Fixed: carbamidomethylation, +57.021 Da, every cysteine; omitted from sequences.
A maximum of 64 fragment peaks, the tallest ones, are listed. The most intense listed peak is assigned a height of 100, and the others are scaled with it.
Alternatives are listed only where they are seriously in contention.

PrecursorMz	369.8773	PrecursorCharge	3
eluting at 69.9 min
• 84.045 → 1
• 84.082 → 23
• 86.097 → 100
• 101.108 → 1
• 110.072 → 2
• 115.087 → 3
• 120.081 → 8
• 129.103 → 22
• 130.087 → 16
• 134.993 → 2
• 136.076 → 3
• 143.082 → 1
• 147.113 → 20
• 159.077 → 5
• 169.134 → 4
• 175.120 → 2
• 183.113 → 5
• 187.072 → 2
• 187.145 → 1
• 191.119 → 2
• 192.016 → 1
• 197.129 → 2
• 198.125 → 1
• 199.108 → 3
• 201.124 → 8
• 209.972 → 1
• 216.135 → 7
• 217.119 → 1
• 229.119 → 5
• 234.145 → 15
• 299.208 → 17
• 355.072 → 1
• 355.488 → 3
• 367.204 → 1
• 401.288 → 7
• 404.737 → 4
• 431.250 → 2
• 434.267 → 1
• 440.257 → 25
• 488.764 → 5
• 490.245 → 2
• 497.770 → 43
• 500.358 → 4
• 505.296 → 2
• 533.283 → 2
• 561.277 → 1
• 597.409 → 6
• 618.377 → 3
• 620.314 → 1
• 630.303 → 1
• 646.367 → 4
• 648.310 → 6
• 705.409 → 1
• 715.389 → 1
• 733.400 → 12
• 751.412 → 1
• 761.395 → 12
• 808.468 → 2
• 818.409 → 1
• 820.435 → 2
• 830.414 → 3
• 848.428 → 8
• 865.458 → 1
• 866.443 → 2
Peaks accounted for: 147.113 y1 +K; 234.145 y2 +S; 505.296 y5 +ASL; 808.468 y7 +FR; 404.737 y7^2; 440.257 y8^2 +A; 497.770 y9^2 +D; 229.119 b2 +ID; 761.395 b7; 129.103 y1-H2O; 130.087 y1-NH3; 216.135 y2-H2O; 217.119 y2-NH3; 431.250 y8-H2O^2; 488.764 y9-H2O^2; 201.124 a2; 733.400 a7; 159.077 internal AS; 187.072 internal DA; 490.245 internal DAFR; 84.082 imm(K-NH3); 86.097 imm(L/I); 101.108 imm(K); 120.081 imm(F)
Assignment: IDAFRASLSK
Assignment confidence: 99%
Lower-ranked matches: -
Elemental formula: C49H82N14O15; Error: +1.5 ppm; Explained intensity: 75%; Protein: Phosphoglycerate kinase 1 (Pgk1, P09411); Position in protein: 147-156; Organism: Mus musculus; Neutral mass: 1106.610 Da

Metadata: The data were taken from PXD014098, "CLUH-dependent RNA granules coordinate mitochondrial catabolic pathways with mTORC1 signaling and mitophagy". Sample: Mus musculus. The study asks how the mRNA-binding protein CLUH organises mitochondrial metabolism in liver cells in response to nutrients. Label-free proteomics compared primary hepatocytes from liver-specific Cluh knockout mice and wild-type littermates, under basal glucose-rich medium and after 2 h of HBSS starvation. Sample conditions: material: primary hepatocytes; genotype: liver-specific Cluh knockout. Proteins were digested with trypsin. Precursors were fragmented using HCD; instrument: Q Exactive.